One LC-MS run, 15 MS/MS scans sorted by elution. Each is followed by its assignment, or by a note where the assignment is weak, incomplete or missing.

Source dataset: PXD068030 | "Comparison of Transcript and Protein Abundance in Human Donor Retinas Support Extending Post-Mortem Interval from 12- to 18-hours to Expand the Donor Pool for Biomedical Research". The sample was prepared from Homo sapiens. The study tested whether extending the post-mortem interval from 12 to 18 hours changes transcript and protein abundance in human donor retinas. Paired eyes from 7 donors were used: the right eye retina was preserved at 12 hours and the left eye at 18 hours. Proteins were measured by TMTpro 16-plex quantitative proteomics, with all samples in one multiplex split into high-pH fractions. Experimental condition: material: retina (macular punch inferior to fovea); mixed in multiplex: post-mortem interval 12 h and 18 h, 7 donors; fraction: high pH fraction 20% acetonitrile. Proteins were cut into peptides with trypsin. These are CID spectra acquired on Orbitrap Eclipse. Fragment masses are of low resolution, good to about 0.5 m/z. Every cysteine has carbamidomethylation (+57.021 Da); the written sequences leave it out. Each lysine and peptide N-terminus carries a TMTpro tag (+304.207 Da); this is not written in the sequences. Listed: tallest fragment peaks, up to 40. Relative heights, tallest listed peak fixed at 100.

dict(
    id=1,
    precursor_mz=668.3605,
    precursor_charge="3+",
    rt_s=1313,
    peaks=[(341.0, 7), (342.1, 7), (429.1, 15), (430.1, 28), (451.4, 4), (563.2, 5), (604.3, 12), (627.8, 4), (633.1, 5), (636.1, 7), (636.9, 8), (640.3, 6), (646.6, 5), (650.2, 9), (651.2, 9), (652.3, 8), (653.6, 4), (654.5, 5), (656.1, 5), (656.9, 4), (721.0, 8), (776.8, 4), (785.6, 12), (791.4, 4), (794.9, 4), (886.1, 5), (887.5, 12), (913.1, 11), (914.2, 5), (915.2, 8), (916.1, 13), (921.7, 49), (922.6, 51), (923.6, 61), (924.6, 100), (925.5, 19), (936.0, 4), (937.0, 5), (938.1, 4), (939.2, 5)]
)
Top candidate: EESTSSGNVSNRK
Assignment confidence: 0.90
Explained peaks:
451.4 y1
563.2 b2
650.2 b3
721.0 y11(2+)
785.6 y12(2+)
791.4 y4-NH3

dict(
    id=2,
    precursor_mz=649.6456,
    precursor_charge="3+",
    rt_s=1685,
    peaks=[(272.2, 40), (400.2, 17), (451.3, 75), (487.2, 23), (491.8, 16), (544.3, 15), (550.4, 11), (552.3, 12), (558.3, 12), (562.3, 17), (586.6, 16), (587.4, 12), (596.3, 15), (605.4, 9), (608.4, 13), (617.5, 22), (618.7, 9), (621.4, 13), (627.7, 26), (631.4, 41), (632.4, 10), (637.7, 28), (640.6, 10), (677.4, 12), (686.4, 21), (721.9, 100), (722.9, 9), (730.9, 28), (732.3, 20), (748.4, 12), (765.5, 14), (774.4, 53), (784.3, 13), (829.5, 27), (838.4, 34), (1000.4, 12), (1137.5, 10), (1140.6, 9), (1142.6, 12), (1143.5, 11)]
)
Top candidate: GVCYSESQSSASQPR
Assignment confidence: 0.99
Explained peaks:
272.2 y2
400.2 y3
487.2 y4
544.3 b7(2+)
558.3 y5
608.4 b8(2+)
621.4 b3
686.4 b10-H2O(2+)
721.9 b11-H2O(2+)
730.9 b11(2+)
732.3 y7
765.5 b12-H2O(2+)
774.4 b12(2+)
784.3 b4
829.5 b13-H2O(2+)
838.4 b13(2+)
1000.4 b6

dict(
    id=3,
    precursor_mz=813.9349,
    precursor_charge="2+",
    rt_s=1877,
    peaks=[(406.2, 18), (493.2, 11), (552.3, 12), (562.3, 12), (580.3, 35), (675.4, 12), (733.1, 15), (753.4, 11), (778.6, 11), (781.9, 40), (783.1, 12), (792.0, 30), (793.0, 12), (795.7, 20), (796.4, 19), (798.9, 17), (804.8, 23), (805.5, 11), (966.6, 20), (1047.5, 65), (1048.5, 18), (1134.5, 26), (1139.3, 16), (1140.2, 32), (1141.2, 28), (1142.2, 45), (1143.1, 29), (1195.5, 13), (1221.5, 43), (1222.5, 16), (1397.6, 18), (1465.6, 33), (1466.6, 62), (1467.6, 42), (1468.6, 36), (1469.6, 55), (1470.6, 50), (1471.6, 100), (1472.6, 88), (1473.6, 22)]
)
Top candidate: TSSPSSTGSVSLGR
Assignment confidence: 0.90
Explained peaks:
406.2 b1
493.2 b2
552.3 a3
562.3 b3-H2O
580.3 b3
675.4 y7
804.8 prec-H2O(2+)
1047.5 y11
1048.5 y11 13C
1134.5 y12
1195.5 b10
1221.5 y13
1222.5 y13 13C

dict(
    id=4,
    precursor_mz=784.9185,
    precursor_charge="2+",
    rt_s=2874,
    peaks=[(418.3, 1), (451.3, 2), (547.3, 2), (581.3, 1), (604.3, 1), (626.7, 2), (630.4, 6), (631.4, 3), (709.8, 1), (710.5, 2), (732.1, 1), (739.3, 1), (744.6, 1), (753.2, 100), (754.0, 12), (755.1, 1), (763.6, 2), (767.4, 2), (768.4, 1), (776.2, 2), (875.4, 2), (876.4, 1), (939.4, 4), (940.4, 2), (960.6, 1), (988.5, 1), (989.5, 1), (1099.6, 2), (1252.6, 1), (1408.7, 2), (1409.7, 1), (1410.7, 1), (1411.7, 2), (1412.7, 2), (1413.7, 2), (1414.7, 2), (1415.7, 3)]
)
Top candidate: M[Oxidation]EGSVDLLQTR
Assignment confidence: 0.60
Also possible: something else (0.40)
Explained peaks:
630.4 y5
631.4 y5 13C
939.4 b6
940.4 b6 13C

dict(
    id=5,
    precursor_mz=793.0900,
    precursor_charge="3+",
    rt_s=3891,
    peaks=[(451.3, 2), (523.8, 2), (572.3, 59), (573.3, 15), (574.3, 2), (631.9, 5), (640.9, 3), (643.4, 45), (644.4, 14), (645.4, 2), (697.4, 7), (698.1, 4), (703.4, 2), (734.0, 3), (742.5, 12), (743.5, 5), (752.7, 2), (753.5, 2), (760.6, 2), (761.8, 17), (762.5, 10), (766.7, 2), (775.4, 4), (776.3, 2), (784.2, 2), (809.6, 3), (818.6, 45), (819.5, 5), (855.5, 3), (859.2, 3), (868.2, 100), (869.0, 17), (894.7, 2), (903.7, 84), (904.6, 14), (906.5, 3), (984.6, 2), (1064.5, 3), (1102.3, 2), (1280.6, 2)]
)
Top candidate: SALNSESASELELVAPTQAR
Assignment confidence: 0.90
Explained peaks:
572.3 y5
573.3 y5 13C
631.9 b10-H2O(2+)
640.9 b10(2+)
643.4 y6
644.4 y6 13C
697.4 b11(2+)
742.5 y7
743.5 y7 13C
761.8 b12(2+)
809.6 b13-H2O(2+)
818.6 b13(2+)
855.5 y8
859.2 b14-H2O(2+)
868.2 b14(2+)
903.7 b15(2+)
906.5 b6
1064.5 b8
1102.3 b19(2+)
1280.6 b10

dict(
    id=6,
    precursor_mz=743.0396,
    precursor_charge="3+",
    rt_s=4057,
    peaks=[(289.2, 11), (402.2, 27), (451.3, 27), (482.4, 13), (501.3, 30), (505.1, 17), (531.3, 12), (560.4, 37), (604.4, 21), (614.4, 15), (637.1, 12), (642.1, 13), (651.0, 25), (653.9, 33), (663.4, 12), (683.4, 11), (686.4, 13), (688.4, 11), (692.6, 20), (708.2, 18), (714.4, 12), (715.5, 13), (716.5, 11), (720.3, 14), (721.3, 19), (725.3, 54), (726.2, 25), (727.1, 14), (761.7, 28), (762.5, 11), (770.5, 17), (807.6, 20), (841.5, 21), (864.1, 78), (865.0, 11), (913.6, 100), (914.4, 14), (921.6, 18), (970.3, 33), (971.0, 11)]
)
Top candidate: AQSENEEDVCFIVLNR
Assignment confidence: 0.90
Explained peaks:
289.2 y2
402.2 y3
501.3 y4
604.4 b8(2+)
614.4 y5
653.9 b9(2+)
720.3 b4
807.6 b11(2+)
864.1 b12(2+)
913.6 b13(2+)
921.6 y7
970.3 b14(2+)

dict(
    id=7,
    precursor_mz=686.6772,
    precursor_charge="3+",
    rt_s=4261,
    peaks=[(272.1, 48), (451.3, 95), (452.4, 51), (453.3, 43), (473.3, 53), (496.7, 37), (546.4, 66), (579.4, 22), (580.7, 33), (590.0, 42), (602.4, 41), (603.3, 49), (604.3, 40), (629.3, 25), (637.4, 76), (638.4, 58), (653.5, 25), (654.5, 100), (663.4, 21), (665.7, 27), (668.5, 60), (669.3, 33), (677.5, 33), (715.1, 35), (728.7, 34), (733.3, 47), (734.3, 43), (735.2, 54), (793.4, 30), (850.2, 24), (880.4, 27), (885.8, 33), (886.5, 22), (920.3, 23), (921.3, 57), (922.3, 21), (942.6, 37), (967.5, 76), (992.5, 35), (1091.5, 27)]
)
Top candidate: LEDTNDVSFMEGGALR
Assignment confidence: 0.90
Explained peaks:
473.3 y5
590.0 b8(2+)
602.4 y6
654.5 b9-H2O(2+)
663.4 b9(2+)
728.7 b10(2+)
733.3 y7
793.4 b11(2+)
850.2 b13(2+)
880.4 y8
885.8 b14(2+)
942.6 b15(2+)
967.5 y9
992.5 b6
1091.5 b7

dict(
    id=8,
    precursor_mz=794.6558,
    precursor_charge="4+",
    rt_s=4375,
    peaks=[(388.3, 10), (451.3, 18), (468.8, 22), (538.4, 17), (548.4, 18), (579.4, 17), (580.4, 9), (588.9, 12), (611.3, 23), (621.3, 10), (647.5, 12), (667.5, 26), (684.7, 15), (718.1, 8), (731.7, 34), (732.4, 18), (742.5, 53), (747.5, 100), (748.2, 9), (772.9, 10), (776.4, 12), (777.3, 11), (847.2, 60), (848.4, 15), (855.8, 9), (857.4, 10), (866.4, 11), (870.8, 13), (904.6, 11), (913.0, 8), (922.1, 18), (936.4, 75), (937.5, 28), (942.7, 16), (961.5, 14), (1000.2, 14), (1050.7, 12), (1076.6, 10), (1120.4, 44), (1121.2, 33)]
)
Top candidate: VESDLLDQEEMVDKPDIGSYER
Assignment confidence: 0.90
Explained peaks:
468.8 y8(2+)
611.3 y5
742.5 y10(2+)
847.2 b12(2+)
848.4 b5
857.4 y12(2+)
904.6 b13(2+)
922.1 y13(2+)
936.4 y8
937.5 y8 13C
961.5 b6
1050.7 y15(2+)
1076.6 b7
1120.4 b14(2+)

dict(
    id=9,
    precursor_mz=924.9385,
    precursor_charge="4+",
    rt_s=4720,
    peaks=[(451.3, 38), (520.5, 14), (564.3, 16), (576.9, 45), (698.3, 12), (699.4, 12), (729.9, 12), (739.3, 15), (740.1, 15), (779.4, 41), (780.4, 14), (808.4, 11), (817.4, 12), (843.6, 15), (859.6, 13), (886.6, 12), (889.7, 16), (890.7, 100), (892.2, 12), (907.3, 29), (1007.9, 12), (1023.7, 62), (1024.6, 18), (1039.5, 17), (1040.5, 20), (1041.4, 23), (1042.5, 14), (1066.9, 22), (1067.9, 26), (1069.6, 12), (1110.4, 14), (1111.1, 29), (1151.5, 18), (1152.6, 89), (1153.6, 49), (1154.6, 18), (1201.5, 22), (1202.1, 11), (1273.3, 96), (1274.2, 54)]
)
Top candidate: NCEAPYIPEVSSPTDTSNFDVDDDCLK
Assignment confidence: 0.90
Explained peaks:
451.3 y1
564.3 y2
576.9 b7(2+)
779.4 b4
780.4 b4 13C
1023.7 y15(2+)
1039.5 b6
1066.9 y16(2+)
1069.6 y6
1110.4 y17(2+)
1152.6 b7
1153.6 b7 13C
1273.3 y20(2+)

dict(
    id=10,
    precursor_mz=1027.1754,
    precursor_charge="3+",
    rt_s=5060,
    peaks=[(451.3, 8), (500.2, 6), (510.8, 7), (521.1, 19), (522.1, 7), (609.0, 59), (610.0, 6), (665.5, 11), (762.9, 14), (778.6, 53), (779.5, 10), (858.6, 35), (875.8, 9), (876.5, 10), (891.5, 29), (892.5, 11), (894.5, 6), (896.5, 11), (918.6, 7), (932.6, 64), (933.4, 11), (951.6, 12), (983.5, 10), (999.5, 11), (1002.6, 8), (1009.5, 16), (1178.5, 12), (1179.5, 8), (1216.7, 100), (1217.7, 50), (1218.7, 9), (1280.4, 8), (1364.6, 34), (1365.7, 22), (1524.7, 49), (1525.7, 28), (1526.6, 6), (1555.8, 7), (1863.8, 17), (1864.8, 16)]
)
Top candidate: LDSEEGDGAWCPEIPVEPDDLK
Assignment confidence: 0.90
Explained peaks:
451.3 y1
510.8 y6(2+)
609.0 y8(2+)
665.5 y9(2+)
762.9 b11(2+)
778.6 y11(2+)
858.6 y12(2+)
875.8 b13(2+)
891.5 y5
892.5 y5 13C
932.6 b14(2+)
951.6 y13(2+)
1002.6 y6-H2O
1178.5 b9
1179.5 b9 13C
1216.7 y8
1217.7 y8 13C
1364.6 b10
1365.7 b10 13C
1524.7 b11
1525.7 b11 13C
1555.8 y11
1863.8 b14
1864.8 b14 13C

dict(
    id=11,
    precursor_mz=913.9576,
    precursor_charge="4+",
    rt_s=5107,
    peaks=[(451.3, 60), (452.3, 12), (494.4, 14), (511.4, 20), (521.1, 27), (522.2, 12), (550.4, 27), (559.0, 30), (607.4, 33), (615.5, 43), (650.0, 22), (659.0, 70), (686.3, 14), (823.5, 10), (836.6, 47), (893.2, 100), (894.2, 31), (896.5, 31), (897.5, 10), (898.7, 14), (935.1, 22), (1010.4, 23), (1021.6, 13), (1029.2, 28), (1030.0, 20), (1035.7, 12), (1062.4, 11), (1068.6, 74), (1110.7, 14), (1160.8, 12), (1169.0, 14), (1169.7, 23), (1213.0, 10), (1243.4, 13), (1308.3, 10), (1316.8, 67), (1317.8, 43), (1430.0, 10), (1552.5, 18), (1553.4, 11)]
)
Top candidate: HGFELVELSPEELPEEDDDFPESTGVK
Assignment confidence: 0.90
Explained peaks:
451.3 y1
452.3 y1 13C
494.4 b6(2+)
511.4 y7(2+)
550.4 y2
559.0 b7(2+)
607.4 y3
615.5 b8(2+)
659.0 b9(2+)
836.6 b12(2+)
893.2 b13(2+)
935.1 y14(2+)
1021.6 y7
1169.0 y18(2+)
1213.0 y19(2+)
1243.4 b19(2+)
1316.8 b20(2+) or b9
1430.0 b22(2+)
1552.5 b25(2+)

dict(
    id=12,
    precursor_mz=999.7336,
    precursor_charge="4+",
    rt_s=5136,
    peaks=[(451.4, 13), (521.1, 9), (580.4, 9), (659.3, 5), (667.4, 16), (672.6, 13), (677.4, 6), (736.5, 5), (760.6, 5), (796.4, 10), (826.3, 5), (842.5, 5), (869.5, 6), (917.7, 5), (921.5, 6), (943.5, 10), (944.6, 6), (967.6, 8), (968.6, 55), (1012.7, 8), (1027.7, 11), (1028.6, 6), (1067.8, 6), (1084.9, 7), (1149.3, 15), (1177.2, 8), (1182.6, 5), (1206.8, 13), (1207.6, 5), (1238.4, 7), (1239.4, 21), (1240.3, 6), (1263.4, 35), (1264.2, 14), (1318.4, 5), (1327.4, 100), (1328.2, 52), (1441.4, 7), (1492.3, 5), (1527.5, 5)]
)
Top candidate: YITEPEM[Oxidation]VFEEHEVNEDIQPMTAFESEK
Assignment confidence: 0.90
Explained peaks:
451.4 y1
580.4 y2
667.4 y3
672.6 y9(2+)
736.5 y10(2+)
796.4 y4
943.5 y5
944.6 y5 13C
1012.7 y15-H2O(2+)
1027.7 b14(2+)
1149.3 b16(2+)
1177.2 y27(3+)
1206.8 b17(2+)
1263.4 b18(2+)
1327.4 b19(2+)
1441.4 b21(2+)
1527.5 b23(2+)

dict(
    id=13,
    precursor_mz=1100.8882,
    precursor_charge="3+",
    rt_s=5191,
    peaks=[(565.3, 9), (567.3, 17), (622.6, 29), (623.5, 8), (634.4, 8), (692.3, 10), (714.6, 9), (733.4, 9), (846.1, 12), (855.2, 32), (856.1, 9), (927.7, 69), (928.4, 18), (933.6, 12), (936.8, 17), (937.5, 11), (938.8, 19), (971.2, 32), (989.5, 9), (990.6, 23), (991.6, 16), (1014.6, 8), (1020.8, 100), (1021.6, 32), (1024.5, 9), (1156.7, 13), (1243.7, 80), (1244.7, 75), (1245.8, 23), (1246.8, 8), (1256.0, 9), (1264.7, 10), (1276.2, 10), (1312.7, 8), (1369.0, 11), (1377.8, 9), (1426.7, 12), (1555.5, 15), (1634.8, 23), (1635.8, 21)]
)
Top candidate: EEEPAEFQIDDTYSVPGVGTVVSGTTLR
Assignment confidence: 0.90
Explained peaks:
622.6 y13(2+)
634.4 y6
692.3 b3
733.4 y7
855.2 b12(2+)
933.6 y9
971.2 b14-H2O(2+)
989.5 b6
990.6 y10
991.6 y10 13C
1020.8 b15-H2O(2+)
1243.7 y13
1244.7 y13 13C
1264.7 b8
1377.8 b9 or b23(2+)

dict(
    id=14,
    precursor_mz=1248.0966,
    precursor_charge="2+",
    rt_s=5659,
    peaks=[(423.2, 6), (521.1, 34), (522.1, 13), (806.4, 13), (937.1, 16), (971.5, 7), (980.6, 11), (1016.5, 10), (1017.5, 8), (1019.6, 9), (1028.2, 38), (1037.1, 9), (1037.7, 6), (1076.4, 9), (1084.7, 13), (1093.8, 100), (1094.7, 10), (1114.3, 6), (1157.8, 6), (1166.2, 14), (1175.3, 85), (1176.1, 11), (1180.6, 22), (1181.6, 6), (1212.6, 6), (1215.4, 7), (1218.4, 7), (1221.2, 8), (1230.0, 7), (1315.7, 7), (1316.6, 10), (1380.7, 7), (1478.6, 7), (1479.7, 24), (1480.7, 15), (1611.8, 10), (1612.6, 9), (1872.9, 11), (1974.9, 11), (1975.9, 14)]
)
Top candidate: SSPDDPNYSLVDDYSLLYQ
Assignment confidence: 0.90
Explained peaks:
423.2 y3
806.4 b5
1016.5 y8
1017.5 b7
1180.6 b8
1181.6 b8 13C
1315.7 y11
1380.7 b10
1478.6 y12
1479.7 b11
1480.7 b11 13C
1872.9 b14

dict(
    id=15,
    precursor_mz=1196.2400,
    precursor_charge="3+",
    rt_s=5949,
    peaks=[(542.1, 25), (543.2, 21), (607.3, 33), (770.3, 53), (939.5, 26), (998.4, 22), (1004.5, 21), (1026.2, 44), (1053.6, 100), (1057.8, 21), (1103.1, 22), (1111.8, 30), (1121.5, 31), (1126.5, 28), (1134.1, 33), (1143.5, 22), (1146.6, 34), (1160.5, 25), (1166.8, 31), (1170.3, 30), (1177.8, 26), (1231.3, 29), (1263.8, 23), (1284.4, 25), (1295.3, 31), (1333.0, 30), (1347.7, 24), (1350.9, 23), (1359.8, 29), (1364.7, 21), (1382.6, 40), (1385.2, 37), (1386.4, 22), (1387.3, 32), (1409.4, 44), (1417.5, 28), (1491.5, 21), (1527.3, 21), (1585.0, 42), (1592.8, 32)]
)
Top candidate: VAEDLESEGLMAEEVQAVQQQEVYGM[Oxidation]MPR
Assignment confidence: 0.50
Also possible: VAEDLESEGLMAEEVQAVQQQEVYGMM[Oxidation]PR (0.35)
The peaks do not settle the modification site.
Explained peaks, assuming the first:
607.3 y5
770.3 y6
998.4 y8
1053.6 b17(2+)
1103.1 b18(2+)
1126.5 y9
1160.5 b8-NH3
1166.8 b19(2+)
1231.3 b20(2+)
1295.3 b21(2+)
1347.7 b10
1350.9 b22-H2O(2+)
1359.8 b22(2+)
1382.6 y11
1409.4 b23(2+)